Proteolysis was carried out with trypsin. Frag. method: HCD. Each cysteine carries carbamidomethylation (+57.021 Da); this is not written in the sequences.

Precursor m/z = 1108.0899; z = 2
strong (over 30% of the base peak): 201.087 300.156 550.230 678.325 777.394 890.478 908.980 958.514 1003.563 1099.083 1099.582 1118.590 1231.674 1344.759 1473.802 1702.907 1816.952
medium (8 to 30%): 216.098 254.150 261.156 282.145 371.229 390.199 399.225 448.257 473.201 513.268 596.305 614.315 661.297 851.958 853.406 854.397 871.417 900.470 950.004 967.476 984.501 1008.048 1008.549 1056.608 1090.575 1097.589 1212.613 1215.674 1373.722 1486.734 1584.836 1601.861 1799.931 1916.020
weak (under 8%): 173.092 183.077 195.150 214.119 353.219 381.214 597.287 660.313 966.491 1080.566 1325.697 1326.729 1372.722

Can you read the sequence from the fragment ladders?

The precursor is at m/z 1108.0899, its charge is 2+, and its neutral mass is 2214.165 Da.

y ladder as read from the C-terminus, with water plus a proton (19.018) as the base:
y2 261.156: +242.138 = perhaps E + L/I, or K + N (order unknown)
y3 390.199: +129.043 = E
y4 550.230: +160.031 = C(+57.02)
y5 678.325: +128.095 = K
y6 777.394: +99.069 = V
y7 890.478: +113.084 = L/I
y8 1003.563: +113.085 = L/I
y9 1118.590: +115.027 = D
y10 1231.674: +113.084 = L/I
y11 1344.759: +113.085 = L/I
y12 1473.802: +129.043 = E
y13 1601.861: +128.059 = Q
y14 1702.907: +101.046 = T
y15 1816.952: +114.045 = N
y16 1916.020: +99.068 = V
Delta mass, final y ion to intact peptide (MH+): 299.15 = perhaps L/I + W (order unknown)

Starting from a proton (1.007), the b series reads from the N-terminus:
b2 201.087: +200.080 = perhaps A + E (order unknown)
b3 300.156: +99.069 = V
b4 399.225: +99.069 = V
b5 513.268: +114.043 = N
b6 614.315: +101.047 = T
b8 871.417: +257.102 = perhaps A + W, or C(+57.02) + P, or E + Q (order unknown)
b9 984.501: +113.084 = L/I
b10 1097.589: +113.088 = L/I
b11 1212.613: +115.024 = D
b12 1325.697: +113.084 = L/I

From these steps alone: (200.080 Da)VVNTQELLDLLVKCE(242.138 Da). Mass does not tell L from I, so L stands for either.

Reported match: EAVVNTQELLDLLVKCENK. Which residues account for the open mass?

200.080: EA, 200.080 by calculation
242.138: NK, 242.138 by calculation
Calculated mass 2214.157 Da; observed 2214.165 Da.

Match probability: 99%
Peak identities:
- 173.092: a2
- 183.077: b2-H2O
- 201.087: b2
- 214.119: int(VN)
- 216.098: int(NT)
- 261.156: y2
- 282.145: b3-H2O
- 300.156: b3
- 371.229: a4
- 381.214: b4-H2O
- 390.199: y3
- 399.225: b4
- 473.201: int(NTQE)
- 513.268: b5
- 550.230: y4
- 596.305: b6-H2O
- 597.287: b6-NH3
- 614.315: b6
- 660.313: y5-H2O
- 661.297: y5-NH3
- 678.325: y5
- 777.394: y6
- 851.958: y14++
- 853.406: b8-H2O
- 854.397: b8-NH3
- 871.417: b8
- 890.478: y7
- 900.470: y15-NH3++
- 908.980: y15++
- 950.004: y16-NH3++
- 958.514: y16++
- 966.491: b9-H2O
- 967.476: b9-NH3
- 984.501: b9
- 1003.563: y8
- 1008.048: y17++
- 1008.549: y17++ 13C
- 1080.566: b10-NH3
- 1097.589: b10
- 1099.083: parent-H2O++
- 1099.582: parent-NH3++
- 1118.590: y9
- 1212.613: b11
- 1231.674: y10
- 1325.697: b12
- 1344.759: y11
- 1473.802: y12
- 1584.836: y13-NH3
- 1601.861: y13
- 1702.907: y14
- 1799.931: y15-NH3
- 1816.952: y15
- 1916.020: y16